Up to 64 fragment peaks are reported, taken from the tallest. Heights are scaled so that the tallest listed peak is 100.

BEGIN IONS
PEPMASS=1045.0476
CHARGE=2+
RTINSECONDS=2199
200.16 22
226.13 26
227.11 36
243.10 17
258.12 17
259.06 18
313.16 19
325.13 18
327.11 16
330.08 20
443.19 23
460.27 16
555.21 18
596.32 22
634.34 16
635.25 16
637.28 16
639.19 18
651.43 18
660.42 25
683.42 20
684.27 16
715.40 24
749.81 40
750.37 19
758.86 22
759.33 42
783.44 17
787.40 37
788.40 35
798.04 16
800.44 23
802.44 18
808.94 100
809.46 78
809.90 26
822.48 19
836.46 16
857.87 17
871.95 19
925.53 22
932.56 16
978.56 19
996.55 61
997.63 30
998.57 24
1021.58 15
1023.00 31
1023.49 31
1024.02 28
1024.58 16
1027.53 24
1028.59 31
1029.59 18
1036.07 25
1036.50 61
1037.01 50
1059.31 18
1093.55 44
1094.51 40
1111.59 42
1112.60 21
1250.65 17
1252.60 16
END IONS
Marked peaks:
  460.27 y4
  660.42 y6 +SL
  925.53 y8 +HQ
  996.55 y9 +A
  1111.59 y10 +D
  634.34 y11^2+ +R
  808.94 y14^2+ +TTF
  227.11 b2 +LL
  822.48 b7
  1093.55 b9 +RD
  651.43 b11^2+ +AH
  871.95 b15^2+
  258.12 y2-H2O
  1250.65 y11-NH3
  330.08 y3-NH3 or a3
  758.86 b13^2+ or y13^2+
  978.56 b8 or y9-H2O
  1036.50 parent-H2O^2+
  1037.01 parent-NH3^2+
  997.63 y9 13C
  1112.60 y10 13C
Best candidate: LLMDTTFRDAHQSLLATR (99%)
Precursor mass error: +1.0 ppm
Share of listed intensity explained: 40%
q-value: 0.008
Protein match: Pyruvate carboxylase, mitochondrial (PC, P11498)
Location: 564-581
Cleavage: one end was not made by the enzyme
Residues the ladder does not order: M3-D4, T5-F7, S13-L14, A16-R18

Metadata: Material from Homo sapiens was analysed. Sample conditions: strain: HEK293A; material: cells; genotype: co-transfected NTD-RRP1B and CTD-PP1g split TurboID; treatment: biotin labeling; time: 4 h biotin labeling; extract: streptavidin affinity purification, on-bead digestion. Digested with trypsin. MS/MS on LTQ Orbitrap, fragmentation by HCD. Expect fragment mass errors of up to 0.5 m/z.